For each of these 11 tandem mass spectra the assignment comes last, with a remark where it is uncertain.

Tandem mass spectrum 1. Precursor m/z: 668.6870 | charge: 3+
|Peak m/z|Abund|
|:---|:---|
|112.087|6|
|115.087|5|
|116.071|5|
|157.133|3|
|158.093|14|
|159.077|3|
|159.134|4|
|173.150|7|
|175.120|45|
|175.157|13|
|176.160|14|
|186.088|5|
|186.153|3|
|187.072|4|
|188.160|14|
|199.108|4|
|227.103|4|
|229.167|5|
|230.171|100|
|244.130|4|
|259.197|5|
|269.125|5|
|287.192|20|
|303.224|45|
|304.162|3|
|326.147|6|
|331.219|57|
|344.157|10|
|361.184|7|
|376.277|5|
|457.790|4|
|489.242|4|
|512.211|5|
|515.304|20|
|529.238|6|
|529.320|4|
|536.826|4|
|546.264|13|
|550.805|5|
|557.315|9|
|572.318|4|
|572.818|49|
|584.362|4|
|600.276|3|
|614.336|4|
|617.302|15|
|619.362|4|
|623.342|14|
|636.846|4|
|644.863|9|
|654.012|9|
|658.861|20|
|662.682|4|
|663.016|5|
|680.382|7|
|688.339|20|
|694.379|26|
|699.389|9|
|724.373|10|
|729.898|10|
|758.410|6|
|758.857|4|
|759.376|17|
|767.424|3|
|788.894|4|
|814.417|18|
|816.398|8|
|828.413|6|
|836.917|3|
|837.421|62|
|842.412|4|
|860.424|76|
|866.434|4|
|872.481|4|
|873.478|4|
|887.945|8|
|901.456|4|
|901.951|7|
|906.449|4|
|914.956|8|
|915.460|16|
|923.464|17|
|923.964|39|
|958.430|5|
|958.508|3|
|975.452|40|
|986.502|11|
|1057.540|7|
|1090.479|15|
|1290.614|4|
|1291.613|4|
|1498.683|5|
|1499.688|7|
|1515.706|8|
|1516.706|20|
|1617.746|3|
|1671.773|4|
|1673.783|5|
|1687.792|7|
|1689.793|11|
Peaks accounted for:
175.120 y1+
304.162 y2+
361.184 y3+
489.242 y4+
546.264 y5+
617.302 y6+
688.339 y7+
759.376 y8+
860.424 y9+
975.452 y10+
1090.479 y11+
724.373 y12++
788.894 y13++
837.421 y14++
331.219 b1+
557.315 b3+
457.790 b4++
515.304 b5++
572.818 b6++
623.342 b7++
658.861 b8++
694.379 b9++
729.898 b10++
758.410 b11++
158.093 y1-NH3+
344.157 y3-NH3+
529.238 y5-NH3+
600.276 y6-NH3+
842.412 y9-H2O+
958.430 y10-NH3+
828.413 y14-H2O++
614.336 b7-H2O++
303.224 a1+
529.320 a3+
662.682 parent-H2O+++
663.016 parent-NH3+++
159.077 int GE-CO
186.088 int GQ
187.072 int GE
199.108 int PE-CO
227.103 int PE
244.130 int TAA
584.362 int PEK[TMT6plex]
699.389 int PEK[TMT6plex]N[Deamidated]
814.417 int PEK[TMT6plex]N[Deamidated]D
915.460 int PEK[TMT6plex]N[Deamidated]DT
112.087 immonium R-NH3
230.171 whole tag
Possible peptides:
- [TMT6plex]-TPEK[TMT6plex]N[Deamidated]DTAAAGQGER: secure
Error: +3.3 ppm
Order taken from the database: none

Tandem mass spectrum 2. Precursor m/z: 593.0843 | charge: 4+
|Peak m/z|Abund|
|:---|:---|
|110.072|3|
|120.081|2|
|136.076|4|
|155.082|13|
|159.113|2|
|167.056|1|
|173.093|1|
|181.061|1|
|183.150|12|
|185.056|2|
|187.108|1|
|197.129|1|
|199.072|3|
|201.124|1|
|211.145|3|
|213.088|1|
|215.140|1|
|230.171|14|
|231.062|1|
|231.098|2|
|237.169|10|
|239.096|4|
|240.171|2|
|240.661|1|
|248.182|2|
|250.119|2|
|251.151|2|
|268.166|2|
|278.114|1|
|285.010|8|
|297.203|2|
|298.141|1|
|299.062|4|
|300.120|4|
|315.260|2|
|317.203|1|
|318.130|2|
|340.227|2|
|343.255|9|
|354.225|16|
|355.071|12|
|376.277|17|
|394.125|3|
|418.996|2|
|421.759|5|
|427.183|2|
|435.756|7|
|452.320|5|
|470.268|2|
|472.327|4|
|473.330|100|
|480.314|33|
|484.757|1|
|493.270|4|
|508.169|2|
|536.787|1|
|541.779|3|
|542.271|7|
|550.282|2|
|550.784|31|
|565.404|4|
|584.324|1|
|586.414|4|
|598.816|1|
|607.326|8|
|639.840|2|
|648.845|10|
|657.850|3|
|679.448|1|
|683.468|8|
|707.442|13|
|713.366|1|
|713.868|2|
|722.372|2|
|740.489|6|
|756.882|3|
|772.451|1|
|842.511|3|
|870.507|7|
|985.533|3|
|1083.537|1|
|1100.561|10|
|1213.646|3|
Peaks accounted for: nothing assigned
Possible peptides: none found

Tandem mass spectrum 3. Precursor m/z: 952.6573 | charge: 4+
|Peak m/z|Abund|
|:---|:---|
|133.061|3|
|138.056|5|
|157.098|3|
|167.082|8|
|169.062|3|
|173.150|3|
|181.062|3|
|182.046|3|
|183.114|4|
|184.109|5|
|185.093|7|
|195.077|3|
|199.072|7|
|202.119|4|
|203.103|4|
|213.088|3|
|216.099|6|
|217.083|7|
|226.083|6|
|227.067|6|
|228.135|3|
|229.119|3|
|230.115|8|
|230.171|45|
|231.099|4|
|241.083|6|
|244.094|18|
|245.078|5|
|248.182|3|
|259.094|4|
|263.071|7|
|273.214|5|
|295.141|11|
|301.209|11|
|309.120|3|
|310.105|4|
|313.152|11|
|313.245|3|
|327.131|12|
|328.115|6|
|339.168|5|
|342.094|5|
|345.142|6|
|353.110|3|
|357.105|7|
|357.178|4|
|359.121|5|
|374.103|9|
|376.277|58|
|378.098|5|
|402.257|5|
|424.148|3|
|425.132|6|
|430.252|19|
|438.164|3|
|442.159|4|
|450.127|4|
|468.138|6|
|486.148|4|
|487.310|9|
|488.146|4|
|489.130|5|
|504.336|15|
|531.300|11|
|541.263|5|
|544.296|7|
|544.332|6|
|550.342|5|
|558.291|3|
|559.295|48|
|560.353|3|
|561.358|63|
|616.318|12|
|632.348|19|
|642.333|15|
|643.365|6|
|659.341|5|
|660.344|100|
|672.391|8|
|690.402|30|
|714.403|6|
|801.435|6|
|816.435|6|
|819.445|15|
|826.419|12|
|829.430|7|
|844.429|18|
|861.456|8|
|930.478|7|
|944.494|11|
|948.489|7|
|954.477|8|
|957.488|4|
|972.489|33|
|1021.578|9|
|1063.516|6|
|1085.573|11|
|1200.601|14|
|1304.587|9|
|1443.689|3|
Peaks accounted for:
376.277 y1+
504.336 y2+
561.358 y3+
690.402 y4+
819.445 y5+
948.489 y6+
1063.516 y7+
301.209 b1+
430.252 b2+
559.295 b3+
660.344 b4+
844.429 b6+
972.489 b7+
1085.573 b8+
1200.601 b9+
1443.689 b11+
487.310 y2-NH3+
544.332 y3-NH3+
672.391 y4-H2O+
801.435 y5-H2O+
930.478 y6-H2O+
1304.587 y10-H3PO4+
642.333 b4-H2O+
826.419 b6-H2O+
954.477 b7-H2O+
273.214 a1+
402.257 a2+
531.300 a3+
632.348 a4+
816.435 a6+
944.494 a7+
157.098 int PS-CO
167.082 int PS-H2O
185.093 int PS
199.072 int DT-H2O
202.119 int TQ-CO
203.103 int ET-CO
213.088 int ET-H2O
216.099 int SQ
217.083 int DT
227.067 int DE-H2O
228.135 int QV
229.119 int LD
230.115 int TQ
231.099 int ET
241.083 int EE-H2O
244.094 int DQ
245.078 int DE
259.094 int EE
263.071 int DM[Oxidation]
295.141 int PSQ-H2O
313.152 int PSQ
327.131 int QDT-H2O
345.142 int QDT
357.178 int QLD
359.121 int DQD
378.098 int DM[Oxidation]D
541.263 int PSQLD
230.171 whole tag
Possible peptides:
- [TMT6plex]-AEETPSQLDQDTQVQDM[Oxidation]DEGS[Phospho]DDEEEGQK[TMT6plex]: favoured
- [TMT6plex]-AEETPSQLDQDT[Phospho]QVQDM[Oxidation]DEGSDDEEEGQK[TMT6plex]: outside chance
The fragments leave the site open.

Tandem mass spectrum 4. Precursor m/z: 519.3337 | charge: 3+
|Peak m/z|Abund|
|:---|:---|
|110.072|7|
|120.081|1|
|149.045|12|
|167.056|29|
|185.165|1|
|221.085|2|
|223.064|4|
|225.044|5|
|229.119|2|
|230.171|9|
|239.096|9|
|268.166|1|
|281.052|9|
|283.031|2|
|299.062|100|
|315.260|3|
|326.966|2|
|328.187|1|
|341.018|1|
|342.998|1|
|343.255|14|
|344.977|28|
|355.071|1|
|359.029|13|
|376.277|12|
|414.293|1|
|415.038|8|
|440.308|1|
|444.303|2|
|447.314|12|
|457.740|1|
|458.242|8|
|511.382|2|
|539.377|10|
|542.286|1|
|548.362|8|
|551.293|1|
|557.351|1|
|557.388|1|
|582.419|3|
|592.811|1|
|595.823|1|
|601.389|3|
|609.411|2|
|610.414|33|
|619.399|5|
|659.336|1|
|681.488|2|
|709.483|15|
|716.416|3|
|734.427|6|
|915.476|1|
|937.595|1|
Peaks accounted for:
376.277 y1+
447.314 y2+
548.362 y3+
619.399 y4+
734.427 y5+
343.255 b1+
440.308 b2+
539.377 b3+
610.414 b4+
709.483 b5+
937.595 b7+
601.389 y4-H2O+
716.416 y5-H2O+
315.260 a1+
511.382 a3+
582.419 a4+
681.488 a5+
268.166 int PVA
328.187 int VIN[Deamidated]
230.171 whole tag
Possible peptides:
- [TMT6plex]-LPVAVIN[Deamidated]ATAK[TMT6plex]: secure
Error: +2.7 ppm
Order taken from the database: none

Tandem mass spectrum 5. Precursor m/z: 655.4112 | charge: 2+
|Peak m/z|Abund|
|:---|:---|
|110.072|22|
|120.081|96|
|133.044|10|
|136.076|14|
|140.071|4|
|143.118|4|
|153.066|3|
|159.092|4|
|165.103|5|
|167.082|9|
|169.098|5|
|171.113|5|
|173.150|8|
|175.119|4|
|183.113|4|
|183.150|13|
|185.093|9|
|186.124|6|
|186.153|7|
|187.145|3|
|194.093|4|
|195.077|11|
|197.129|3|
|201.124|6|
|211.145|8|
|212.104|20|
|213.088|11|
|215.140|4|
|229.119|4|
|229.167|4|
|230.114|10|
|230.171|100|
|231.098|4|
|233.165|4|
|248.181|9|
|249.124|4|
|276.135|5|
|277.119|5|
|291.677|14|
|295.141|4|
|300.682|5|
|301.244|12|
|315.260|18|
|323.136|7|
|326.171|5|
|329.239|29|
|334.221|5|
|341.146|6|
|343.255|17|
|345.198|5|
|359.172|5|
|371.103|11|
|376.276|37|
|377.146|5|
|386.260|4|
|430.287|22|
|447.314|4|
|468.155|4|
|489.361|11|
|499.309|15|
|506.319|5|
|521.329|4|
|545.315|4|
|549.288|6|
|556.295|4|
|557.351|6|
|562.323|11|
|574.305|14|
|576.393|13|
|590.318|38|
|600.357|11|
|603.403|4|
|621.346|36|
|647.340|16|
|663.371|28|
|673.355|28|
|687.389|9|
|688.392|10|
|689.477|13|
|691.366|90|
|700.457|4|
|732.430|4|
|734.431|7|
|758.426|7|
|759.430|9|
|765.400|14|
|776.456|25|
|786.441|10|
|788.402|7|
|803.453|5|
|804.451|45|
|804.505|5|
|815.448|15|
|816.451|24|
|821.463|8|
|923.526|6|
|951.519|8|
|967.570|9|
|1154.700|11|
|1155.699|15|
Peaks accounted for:
376.276 y1+
489.361 y2+
576.393 y3+
689.477 y4+
804.505 y5+
967.570 y6+
343.255 b1+
506.319 b2+
621.346 b3+
734.431 b4+
821.463 b5+
803.453 b5-H2O+
315.260 a1+
136.076 immonium Y
230.171 whole tag
Possible peptides:
- [TMT6plex]-IYN[Deamidated]ISLK[TMT6plex]: secure
Error: +1.5 ppm
Order taken from the database: none

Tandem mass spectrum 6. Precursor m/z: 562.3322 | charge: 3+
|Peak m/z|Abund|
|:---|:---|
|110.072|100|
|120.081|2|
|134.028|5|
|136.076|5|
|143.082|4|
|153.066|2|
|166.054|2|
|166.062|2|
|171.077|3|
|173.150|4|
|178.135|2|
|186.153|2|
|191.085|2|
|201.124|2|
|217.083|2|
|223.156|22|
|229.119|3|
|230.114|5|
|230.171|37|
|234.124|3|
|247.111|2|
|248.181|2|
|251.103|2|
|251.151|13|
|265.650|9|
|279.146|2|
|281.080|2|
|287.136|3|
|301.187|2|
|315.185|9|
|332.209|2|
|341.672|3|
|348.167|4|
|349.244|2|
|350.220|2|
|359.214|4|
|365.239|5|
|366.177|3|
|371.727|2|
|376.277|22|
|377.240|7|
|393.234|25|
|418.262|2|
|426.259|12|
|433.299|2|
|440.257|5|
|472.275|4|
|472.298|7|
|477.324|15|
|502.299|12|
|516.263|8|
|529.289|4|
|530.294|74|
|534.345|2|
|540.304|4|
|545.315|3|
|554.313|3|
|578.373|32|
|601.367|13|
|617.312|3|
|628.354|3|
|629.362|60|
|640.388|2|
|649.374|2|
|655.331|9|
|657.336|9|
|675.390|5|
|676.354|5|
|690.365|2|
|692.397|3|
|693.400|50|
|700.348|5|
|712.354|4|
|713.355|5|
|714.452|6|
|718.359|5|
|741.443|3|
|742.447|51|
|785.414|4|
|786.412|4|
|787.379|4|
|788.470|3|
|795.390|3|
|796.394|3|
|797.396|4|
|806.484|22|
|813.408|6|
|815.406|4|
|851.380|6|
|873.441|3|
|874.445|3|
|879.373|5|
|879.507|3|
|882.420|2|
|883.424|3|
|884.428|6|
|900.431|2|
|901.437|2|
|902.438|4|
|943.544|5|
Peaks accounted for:
376.277 y1+
477.324 y2+
578.373 y3+
693.400 y4+
806.484 y5+
943.544 y6+
472.275 y6++
393.234 b1+
530.294 b2+
265.650 b2++
629.362 b3+
315.185 b3++
742.447 b4+
371.727 b4++
879.507 b5+
440.257 b5++
554.313 b7++
675.390 y4-H2O+
788.470 y5-H2O+
365.239 a1+
502.299 a2+
601.367 a3+
714.452 a4+
201.124 int IN[Deamidated]-CO
217.083 int N[Deamidated]T
223.156 int LH-CO
229.119 int IN[Deamidated]
251.151 int LH
350.220 int HVL
366.177 int HIN[Deamidated]
110.072 immonium H
136.076 immonium Y
230.171 whole tag
Possible peptides:
- [TMT6plex]-YHVLHIN[Deamidated]TTK[TMT6plex]: secure
Error: +2.0 ppm
Order taken from the database: none

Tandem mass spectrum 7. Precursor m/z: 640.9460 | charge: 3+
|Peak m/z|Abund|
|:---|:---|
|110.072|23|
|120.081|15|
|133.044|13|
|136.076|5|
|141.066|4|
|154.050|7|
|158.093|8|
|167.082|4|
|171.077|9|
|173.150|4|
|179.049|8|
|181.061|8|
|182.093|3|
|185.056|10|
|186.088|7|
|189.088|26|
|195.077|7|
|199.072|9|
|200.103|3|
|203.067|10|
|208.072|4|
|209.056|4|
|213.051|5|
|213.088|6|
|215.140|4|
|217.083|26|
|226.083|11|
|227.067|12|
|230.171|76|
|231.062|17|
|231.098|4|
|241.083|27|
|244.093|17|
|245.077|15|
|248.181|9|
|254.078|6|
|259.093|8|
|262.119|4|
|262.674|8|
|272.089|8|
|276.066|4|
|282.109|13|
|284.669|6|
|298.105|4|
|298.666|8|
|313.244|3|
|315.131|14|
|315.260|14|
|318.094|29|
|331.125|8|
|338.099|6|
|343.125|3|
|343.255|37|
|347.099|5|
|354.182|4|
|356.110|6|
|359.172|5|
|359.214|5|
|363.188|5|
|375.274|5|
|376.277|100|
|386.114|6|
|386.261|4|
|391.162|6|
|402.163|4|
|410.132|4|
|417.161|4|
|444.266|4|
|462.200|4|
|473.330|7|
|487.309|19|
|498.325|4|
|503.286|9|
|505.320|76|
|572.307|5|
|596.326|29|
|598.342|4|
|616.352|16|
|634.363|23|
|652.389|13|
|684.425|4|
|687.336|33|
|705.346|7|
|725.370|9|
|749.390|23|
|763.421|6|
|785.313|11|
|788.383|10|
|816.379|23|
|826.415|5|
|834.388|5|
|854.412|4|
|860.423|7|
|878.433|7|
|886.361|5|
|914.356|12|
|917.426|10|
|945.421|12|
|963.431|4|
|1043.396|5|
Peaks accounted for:
376.277 y1+
505.320 y2+
634.363 y3+
749.390 y4+
878.433 y5+
343.255 b1+
503.286 b2+
785.313 b4+
914.356 b5+
1043.396 b6+
487.309 y2-H2O+
616.352 y3-H2O+
860.423 y5-H2O+
572.307 b3-H3PO4+
687.336 b4-H3PO4+
816.379 b5-H3PO4+
945.421 b6-H3PO4+
315.260 a1+
886.361 a5+
133.044 immonium C(cam)
230.171 whole tag
Possible peptides:
- [TMT6plex]-IC[Carbamidomethyl]S[Phospho]DEEEDEEK[TMT6plex]: secure
Error: +2.5 ppm
Order taken from the database: S3-D4

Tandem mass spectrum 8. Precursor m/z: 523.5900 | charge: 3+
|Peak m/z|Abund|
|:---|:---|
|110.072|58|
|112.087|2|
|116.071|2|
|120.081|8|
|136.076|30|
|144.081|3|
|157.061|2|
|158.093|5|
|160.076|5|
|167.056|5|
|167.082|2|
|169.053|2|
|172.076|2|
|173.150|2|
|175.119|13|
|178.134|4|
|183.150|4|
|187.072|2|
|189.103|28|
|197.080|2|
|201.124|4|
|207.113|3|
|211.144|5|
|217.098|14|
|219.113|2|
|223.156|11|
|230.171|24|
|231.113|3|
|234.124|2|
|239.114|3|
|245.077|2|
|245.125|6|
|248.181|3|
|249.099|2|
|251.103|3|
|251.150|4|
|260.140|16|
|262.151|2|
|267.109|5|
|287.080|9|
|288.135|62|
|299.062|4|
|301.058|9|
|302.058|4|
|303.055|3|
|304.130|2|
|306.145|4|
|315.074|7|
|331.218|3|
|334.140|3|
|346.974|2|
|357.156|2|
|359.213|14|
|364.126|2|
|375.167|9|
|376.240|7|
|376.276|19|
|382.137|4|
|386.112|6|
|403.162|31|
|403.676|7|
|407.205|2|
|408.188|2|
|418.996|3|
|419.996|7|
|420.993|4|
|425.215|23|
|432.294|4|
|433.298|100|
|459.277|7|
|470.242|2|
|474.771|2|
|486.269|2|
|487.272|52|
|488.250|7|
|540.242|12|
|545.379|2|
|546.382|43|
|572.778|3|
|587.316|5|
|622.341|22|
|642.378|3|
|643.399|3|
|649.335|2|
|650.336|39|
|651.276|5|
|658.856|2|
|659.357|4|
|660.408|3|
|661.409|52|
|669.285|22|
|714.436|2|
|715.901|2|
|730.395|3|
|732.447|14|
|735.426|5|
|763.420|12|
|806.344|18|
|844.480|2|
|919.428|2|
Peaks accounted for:
175.119 y1+
262.151 y2+
425.215 y3+
540.242 y4+
669.285 y5+
806.344 y6+
403.676 y6++
919.428 y7+
359.213 b1+
487.272 b2+
650.336 b3+
763.420 b4+
572.778 b7++
158.093 y1-NH3+
245.125 y2-NH3+
407.205 y3-H2O+
408.188 y3-NH3+
651.276 y5-H2O+
470.242 b2-NH3+
331.218 a1+
459.277 a2+
622.341 a3+
735.426 a4+
364.126 int HEN[Deamidated]-H2O
382.137 int HEN[Deamidated]
110.072 immonium H
112.087 immonium R-NH3
136.076 immonium Y
230.171 whole tag
Possible peptides:
- [TMT6plex]-EQYIHEN[Deamidated]YSR: secure
Error: +0.8 ppm
Order taken from the database: none

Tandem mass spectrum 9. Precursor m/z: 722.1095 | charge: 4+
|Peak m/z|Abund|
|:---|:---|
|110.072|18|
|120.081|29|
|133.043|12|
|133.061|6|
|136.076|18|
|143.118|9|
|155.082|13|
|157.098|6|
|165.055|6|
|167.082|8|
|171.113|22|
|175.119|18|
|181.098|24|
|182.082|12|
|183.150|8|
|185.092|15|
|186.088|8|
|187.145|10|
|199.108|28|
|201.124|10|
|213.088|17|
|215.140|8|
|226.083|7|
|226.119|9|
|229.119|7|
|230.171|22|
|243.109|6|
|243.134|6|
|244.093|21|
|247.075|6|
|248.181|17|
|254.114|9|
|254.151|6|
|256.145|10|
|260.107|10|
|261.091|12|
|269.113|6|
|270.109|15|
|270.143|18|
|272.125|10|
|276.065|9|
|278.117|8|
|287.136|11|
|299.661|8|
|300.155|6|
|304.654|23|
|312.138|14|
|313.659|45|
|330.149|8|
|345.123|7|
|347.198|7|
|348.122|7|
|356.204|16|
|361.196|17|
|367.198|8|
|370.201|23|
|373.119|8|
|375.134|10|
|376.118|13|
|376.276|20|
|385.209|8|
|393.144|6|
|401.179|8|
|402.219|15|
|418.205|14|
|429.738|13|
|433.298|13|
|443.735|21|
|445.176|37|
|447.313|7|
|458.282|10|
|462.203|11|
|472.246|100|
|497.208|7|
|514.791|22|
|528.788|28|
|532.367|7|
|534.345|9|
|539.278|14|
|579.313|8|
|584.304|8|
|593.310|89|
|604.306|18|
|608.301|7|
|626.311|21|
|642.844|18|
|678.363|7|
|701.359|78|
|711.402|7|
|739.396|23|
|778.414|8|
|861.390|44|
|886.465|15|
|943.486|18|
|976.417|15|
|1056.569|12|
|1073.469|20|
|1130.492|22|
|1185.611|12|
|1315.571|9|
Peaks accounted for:
175.119 y1+
418.205 y3+
604.306 y5+
701.359 y6+
861.390 y7+
976.417 y8+
1073.469 y9+
1130.492 y10+
1315.571 y12+
402.219 b2+
539.278 b3+
270.143 b3++
626.311 b4+
313.659 b4++
739.396 b5+
370.201 b5++
886.465 b6+
443.735 b6++
943.486 b7+
472.246 b7++
1056.569 b8+
528.788 b8++
1185.611 b9+
593.310 b9++
642.844 b10++
678.363 b11++
287.136 y2-NH3+
401.179 y3-NH3+
608.301 b4-H2O+
304.654 b4-H2O++
361.196 b5-H2O++
584.304 b9-H2O++
711.402 a5+
143.118 int GL-CO
155.082 int GP
157.098 int PS-CO
167.082 int PS-H2O
171.113 int GL
185.092 int PS
186.088 int GQ
187.145 int TL-CO
201.124 int SL
213.088 int PD
215.140 int TL
226.083 int NE-H2O
229.119 int EV
243.109 int GQG
243.134 int LE
244.093 int NE
270.109 int GPD
276.065 int DC[Carbamidomethyl]
300.155 int GLE
345.123 int C[Carbamidomethyl]PS
373.119 int PDC[Carbamidomethyl]
110.072 immonium H
120.081 immonium F
133.043 immonium C(cam)
230.171 whole tag
Possible peptides:
- [TMT6plex]-GN[Deamidated]HSLFGLEVATLGQGPDC[Carbamidomethyl]PSVNER with an M+1 precursor: secure
Order taken from the database: G1-N2, T12-L13, G14-Q15, S21-V22, N23-E24

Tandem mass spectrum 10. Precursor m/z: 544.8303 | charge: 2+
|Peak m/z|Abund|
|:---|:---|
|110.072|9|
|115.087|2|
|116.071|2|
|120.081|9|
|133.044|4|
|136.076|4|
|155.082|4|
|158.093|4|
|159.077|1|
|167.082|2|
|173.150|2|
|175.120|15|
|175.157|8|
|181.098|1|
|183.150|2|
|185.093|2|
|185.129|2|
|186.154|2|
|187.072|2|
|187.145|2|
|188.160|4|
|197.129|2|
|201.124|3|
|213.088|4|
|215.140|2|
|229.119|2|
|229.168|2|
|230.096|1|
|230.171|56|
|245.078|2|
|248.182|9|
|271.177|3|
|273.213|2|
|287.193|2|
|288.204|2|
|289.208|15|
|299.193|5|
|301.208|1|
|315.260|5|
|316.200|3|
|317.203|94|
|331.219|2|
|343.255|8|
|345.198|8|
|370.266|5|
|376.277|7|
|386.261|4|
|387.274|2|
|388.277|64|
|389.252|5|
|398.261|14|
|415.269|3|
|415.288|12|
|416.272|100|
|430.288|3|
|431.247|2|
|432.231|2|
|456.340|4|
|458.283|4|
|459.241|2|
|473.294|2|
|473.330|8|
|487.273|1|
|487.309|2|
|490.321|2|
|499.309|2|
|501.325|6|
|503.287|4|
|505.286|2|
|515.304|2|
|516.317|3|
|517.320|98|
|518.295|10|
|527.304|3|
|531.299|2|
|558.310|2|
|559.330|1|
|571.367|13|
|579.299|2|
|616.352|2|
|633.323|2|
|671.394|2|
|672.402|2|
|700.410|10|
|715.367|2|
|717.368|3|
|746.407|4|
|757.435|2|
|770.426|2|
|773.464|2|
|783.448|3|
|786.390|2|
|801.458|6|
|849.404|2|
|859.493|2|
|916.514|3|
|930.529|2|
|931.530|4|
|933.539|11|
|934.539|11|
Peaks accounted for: nothing assigned
Possible peptides: unassigned

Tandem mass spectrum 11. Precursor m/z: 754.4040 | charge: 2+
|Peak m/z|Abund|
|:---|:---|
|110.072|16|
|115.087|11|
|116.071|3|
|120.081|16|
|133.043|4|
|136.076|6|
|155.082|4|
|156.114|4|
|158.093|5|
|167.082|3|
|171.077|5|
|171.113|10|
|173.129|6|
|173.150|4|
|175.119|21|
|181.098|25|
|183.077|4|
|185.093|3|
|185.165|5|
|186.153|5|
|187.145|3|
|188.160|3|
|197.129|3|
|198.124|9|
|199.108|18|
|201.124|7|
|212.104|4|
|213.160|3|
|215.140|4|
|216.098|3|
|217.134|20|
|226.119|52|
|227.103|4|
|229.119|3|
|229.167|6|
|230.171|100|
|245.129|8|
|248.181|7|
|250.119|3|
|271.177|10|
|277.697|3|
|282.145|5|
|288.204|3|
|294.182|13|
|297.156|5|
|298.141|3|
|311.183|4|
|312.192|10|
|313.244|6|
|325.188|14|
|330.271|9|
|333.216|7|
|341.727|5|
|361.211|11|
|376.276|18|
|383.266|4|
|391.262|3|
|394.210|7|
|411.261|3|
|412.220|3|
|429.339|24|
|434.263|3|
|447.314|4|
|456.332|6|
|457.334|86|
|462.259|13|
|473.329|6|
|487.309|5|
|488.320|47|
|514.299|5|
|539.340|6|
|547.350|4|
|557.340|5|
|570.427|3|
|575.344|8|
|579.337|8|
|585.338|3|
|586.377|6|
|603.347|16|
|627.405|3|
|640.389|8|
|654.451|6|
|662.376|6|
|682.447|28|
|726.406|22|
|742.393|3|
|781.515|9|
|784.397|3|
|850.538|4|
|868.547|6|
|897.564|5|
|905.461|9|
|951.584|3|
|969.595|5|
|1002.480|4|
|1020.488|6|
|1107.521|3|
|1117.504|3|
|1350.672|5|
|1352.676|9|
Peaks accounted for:
175.119 y1+
288.204 y2+
488.320 y4+
603.347 y5+
361.211 b1+
462.259 b2+
575.344 b3+
662.376 b4+
905.461 b6+
1020.488 b7+
1107.521 b8+
158.093 y1-NH3+
271.177 y2-NH3+
585.338 y5-H2O+
1002.480 b7-H2O+
333.216 a1+
434.263 a2+
547.350 a3+
230.171 whole tag
Possible peptides:
- [TMT6plex]-MTLSQN[Deamidated]N[Deamidated]SILR: probable
- [TMT6plex]-MTLSQ[Deamidated]NN[Deamidated]SILR: outside chance
The fragments leave the site open.
Error: +1.3 ppm
Order taken from the database: Q5-N6

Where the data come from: Taxon: Mus musculus.